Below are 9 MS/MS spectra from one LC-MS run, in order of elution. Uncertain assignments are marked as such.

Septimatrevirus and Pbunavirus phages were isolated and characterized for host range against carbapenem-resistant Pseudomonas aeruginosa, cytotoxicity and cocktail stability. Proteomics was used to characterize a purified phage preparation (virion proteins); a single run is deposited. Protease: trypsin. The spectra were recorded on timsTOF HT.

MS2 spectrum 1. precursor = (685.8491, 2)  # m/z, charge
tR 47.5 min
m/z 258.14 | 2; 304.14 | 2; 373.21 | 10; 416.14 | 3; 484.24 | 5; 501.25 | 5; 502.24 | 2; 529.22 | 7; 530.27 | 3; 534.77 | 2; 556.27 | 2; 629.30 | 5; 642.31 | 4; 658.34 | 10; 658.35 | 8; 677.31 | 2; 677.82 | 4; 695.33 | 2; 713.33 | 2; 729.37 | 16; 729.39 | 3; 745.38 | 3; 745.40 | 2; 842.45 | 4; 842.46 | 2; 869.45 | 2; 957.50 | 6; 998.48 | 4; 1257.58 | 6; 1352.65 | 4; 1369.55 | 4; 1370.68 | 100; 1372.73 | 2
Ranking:
1. LN[+0.9840]GQDLAGVEPEK: 0.95
Bonds covered: 7 of 12 | Order not fixed by the main ion series: N2-Q4, G8-V9, P11-K13
Labelled peaks: a3 258.14, y3 373.21, N[+0.9840]GQD internal 416.14, y4-H2O 484.24, y4 502.24, b5 529.22, y10-NH3²⁺ 534.77, y12²⁺ 629.30, b6 642.31, y6 658.34, b7-H2O 695.33, b7 713.33, y7 729.37, y8 842.46, b9 869.45, y9 957.50, b10 998.48, y12 1257.58, p 1370.68

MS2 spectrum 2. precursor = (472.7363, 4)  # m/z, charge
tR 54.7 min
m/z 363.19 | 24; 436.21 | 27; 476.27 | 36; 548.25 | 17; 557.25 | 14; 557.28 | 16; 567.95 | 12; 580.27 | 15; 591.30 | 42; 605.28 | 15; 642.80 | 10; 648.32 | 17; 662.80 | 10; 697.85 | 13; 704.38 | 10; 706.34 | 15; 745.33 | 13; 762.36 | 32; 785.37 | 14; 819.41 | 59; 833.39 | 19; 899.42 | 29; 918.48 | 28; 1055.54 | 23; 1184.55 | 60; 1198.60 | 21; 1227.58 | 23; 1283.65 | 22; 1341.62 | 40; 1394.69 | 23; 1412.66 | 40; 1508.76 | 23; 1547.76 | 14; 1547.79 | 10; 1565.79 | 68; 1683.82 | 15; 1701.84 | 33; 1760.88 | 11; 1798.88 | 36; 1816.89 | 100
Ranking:
1. AGGHGPQLDHVDIDLTDK: 0.99
Bonds covered: 11 of 17 | Order not fixed by the main ion series: G2-H4, P6-Q7, L8-D9, T16-K18
Labelled peaks: y3 363.19, y4 476.27, y5 591.30, b7 605.28, y12-NH3²⁺ 697.85, y6 704.38, y7 819.41, b9 833.39, y8 918.48, y9 1055.54, b12 1184.55, y11 1283.65, y12-NH3 1394.69, b14 1412.66, y13 1508.76, y14-H2O 1547.76, y14 1565.79, y17-H2O 1798.88, y17 1816.89

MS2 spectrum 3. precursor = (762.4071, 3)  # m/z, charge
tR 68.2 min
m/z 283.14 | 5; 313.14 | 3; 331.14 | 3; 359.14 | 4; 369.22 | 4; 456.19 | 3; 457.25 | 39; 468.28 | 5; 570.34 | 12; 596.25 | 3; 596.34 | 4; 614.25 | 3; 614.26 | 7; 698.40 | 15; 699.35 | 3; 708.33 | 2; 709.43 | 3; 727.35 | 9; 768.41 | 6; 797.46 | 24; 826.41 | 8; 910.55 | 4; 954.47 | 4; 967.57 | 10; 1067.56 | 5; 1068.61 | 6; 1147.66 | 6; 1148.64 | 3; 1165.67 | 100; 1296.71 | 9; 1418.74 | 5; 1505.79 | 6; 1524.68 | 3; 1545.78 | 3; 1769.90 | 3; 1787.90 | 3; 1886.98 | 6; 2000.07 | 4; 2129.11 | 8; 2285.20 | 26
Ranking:
1. GVELVQLAHGN[+0.9840]DLAVANIHASR: 0.30
2. GVELVQ[+0.9840]LAHGNDLAVANIHASR: 0.20
3. another sequence or form: 0.50
Too few site-determining ions to place the modification firmly.
Labelled peaks (best match): y7 768.41, b14 1418.74, y17-H2O 1769.90, y17 1787.90, y18 1886.98, y19 2000.07, y20 2129.11, p 2285.20

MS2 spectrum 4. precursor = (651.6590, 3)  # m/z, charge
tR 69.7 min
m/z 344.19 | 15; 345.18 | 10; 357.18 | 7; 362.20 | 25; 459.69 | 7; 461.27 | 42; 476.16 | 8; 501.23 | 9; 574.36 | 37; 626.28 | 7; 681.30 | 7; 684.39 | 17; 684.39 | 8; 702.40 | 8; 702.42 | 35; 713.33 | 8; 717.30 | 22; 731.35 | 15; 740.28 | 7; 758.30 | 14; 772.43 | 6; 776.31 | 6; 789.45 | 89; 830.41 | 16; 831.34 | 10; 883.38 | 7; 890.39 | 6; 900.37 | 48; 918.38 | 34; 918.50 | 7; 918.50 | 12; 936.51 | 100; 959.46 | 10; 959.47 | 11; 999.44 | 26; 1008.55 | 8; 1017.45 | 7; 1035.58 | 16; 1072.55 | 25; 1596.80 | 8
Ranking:
1. AAVDGSTDGGSVFSQLVQSK: 0.99
Bonds covered: 11 of 19 | Order not fixed by the main ion series: A1-D4, G5-S6, T7-D8, Q18-K20
Labelled peaks: y3-H2O 344.19, y3-NH3 345.18, b4 357.18, y3 362.20, y4 461.27, b6 501.23, y5 574.36, y6-H2O 684.39, y6 702.42, b8 717.30, y7-NH3 772.43, y7 789.45, b10 831.34, a11 890.39, b11-H2O 900.37, b11 918.38, y8-H2O 918.50, y8 936.51, b12-H2O 999.44, b12 1017.45, y9 1035.58, y16 1596.80

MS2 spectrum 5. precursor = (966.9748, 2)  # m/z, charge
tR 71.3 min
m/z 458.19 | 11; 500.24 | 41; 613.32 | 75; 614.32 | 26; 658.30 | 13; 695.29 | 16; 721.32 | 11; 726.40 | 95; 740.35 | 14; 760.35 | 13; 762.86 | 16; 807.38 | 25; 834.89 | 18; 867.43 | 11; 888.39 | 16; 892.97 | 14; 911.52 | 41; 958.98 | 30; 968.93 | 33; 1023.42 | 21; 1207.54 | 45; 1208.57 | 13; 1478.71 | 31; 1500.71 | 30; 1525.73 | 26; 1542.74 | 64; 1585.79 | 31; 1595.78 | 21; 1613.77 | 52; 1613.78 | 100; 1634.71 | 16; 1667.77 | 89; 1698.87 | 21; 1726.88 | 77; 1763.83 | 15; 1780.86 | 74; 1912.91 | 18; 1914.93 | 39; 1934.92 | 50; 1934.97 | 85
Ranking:
1. AEVEAILGKPTEC[+57.0215]SGALGM: 0.90
Bonds covered: 8 of 18 | Order not fixed by the main ion series: A1-A5, G8-K9, P10-E12, C13-G15, G18-M19
Labelled peaks: b5 500.24, b6 613.32, y7 695.29, b7 726.40, b15-H2O²⁺ 762.86, b16²⁺ 807.38, b9 911.52, y12 1207.54, b15-NH3 1525.73, b15 1542.74, a16 1585.79, b16-H2O 1595.78, b16 1613.78, a17 1698.87, b17 1726.88

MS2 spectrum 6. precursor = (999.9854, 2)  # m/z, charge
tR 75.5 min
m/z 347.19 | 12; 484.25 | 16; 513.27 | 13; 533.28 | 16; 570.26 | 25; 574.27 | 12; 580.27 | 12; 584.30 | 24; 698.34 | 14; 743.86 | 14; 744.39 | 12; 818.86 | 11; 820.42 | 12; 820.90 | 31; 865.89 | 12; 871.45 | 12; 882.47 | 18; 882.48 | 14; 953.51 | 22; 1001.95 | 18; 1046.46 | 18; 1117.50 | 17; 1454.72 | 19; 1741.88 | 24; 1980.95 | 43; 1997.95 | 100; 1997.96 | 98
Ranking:
1. N[+0.9840]AALAAAGGALAGGAAGYYMEK: 0.85
2. another sequence or form: 0.15
Bonds covered: 7 of 21 | Order not fixed by the main ion series: N1-A3, L4-A6, A10-L11, G13-Y18, Y19-K22
Labelled peaks: b6 513.27, y4 570.26, b7 584.30, b9 698.34, y16²⁺ 743.86, b11 882.47, b12 953.51, y10 1046.46, y11 1117.50, y19 1741.88

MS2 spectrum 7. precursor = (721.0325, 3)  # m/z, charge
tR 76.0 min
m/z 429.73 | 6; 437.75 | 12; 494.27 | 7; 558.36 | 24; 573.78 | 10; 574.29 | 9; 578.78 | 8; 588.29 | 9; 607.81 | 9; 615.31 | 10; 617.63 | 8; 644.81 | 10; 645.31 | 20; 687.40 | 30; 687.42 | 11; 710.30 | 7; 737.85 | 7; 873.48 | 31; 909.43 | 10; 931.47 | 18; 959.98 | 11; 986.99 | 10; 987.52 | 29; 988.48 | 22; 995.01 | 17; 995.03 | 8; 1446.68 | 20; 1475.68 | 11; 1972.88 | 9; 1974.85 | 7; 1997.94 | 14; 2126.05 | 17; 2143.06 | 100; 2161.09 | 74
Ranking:
1. TAAFRPDATGWNWEVNVVK: 0.90
Bonds covered: 7 of 18 | Order not fixed by the main ion series: T1-A2, A3-T9, V15-K19
Labelled peaks: y8²⁺ 494.27, y5 558.36, b11-H2O²⁺ 578.78, b12²⁺ 644.81, y6 687.40, b13²⁺ 737.85, y7 873.48, b9 931.47, y8 987.52, b10 988.48, y17²⁺ 995.01, b18-NH3 1997.94, p 2161.09

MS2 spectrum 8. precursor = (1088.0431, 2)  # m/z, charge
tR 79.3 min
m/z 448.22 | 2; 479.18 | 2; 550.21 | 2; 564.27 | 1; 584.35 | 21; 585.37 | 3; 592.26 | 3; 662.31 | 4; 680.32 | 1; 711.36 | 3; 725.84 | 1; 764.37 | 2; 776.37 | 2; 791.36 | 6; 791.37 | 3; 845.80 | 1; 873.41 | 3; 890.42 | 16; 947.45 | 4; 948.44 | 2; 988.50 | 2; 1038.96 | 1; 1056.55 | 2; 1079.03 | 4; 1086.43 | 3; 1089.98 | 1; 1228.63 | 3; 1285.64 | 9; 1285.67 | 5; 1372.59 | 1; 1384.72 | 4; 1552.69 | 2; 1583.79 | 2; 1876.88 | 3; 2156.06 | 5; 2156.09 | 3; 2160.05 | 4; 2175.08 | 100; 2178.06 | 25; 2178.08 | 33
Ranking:
1. ALDEYAQVGPGN[+0.9840]DFLPAQLR: 0.75
2. another sequence or form: 0.25
Labelled peaks: DEYA internal 479.18, y5 584.35, b5 592.26, b7 791.36, b8-NH3 873.41, b8 890.42, b9 947.45, y9-H2O 1056.55, p-H2O²⁺ 1079.03, y11 1228.63, y12 1285.64, y13 1384.72, y15 1583.79, p 2175.08

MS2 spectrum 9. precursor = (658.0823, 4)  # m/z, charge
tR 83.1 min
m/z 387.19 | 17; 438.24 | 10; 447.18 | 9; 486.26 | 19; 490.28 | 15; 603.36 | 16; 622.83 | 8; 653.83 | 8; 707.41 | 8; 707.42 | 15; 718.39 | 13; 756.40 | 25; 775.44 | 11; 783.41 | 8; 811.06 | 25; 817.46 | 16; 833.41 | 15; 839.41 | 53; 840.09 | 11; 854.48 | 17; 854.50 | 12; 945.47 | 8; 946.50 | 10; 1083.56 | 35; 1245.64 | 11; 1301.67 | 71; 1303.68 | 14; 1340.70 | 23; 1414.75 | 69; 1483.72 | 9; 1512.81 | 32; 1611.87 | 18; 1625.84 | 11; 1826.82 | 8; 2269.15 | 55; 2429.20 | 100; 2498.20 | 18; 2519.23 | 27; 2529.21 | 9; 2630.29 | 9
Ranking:
1. LSC[+57.0215]FRPGWDGLGSIHEVDLPAFR: 0.99
Bonds covered: 11 of 22 | Order not fixed by the main ion series: F4-W8, D9-L11, G12-I14, P20-R23
Labelled peaks: y4 490.28, y5 603.36, p-NH3⁴⁺ 653.83, y6 718.39, y7 817.46, b15-H2O²⁺ 833.41, y22³⁺ 839.41, y8 946.50, y9 1083.56, y12 1340.70, y15 1625.84, y20 2269.15, y21 2429.20, y22-H2O 2498.20